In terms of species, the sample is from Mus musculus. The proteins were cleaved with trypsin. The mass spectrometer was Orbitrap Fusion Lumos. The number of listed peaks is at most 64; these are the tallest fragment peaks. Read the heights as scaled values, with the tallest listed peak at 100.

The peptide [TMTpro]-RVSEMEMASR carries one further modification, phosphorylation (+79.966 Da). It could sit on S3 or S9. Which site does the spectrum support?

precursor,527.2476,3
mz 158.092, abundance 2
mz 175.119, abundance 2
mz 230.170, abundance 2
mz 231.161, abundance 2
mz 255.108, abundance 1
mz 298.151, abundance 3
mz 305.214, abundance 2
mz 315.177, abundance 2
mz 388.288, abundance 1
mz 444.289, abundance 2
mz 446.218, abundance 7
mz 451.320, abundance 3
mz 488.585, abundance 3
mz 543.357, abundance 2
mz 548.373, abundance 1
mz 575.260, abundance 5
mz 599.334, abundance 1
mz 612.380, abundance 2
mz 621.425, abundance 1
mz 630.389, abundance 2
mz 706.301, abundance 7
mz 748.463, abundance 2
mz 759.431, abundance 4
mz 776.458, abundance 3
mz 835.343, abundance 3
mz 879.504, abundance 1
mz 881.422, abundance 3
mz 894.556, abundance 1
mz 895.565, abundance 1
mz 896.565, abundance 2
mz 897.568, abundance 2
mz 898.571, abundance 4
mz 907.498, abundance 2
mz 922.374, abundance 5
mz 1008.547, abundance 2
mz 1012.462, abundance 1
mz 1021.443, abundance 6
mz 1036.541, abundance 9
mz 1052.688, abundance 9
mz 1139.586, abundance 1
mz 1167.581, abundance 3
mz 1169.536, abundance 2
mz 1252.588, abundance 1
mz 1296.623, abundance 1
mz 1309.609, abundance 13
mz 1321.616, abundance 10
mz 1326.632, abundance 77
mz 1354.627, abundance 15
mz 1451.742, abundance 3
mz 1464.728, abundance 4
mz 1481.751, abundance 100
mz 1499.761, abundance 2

Compatible with b(4) at 776.458, b(6) at 1036.541 and b(7) at 1167.581: S9. Not compatible: S3. The site is S9, and the peptide is written [TMTpro]-RVSEMEMAS[Phospho]R.

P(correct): 99%
Peak annotations: 158.092 (y(1)-NH3); 175.119 (y(1)); 231.161 (b(1)²⁺); 305.214 (tag ion); 315.177 (y(3)-H3PO4); 446.218 (y(4)-H3PO4); 543.357 (b(2)-NH3); 575.260 (y(5)-H3PO4); 630.389 (b(3)-NH3); 706.301 (y(6)-H3PO4); 748.463 (a(4)); 759.431 (b(4)-NH3); 776.458 (b(4)); 835.343 (y(7)-H3PO4); 879.504 (a(5)); 907.498 (b(5)); 922.374 (y(8)-H3PO4); 1008.547 (a(6)); 1021.443 (y(9)-H3PO4); 1036.541 (b(6)); 1139.586 (a(7)); 1167.581 (b(7))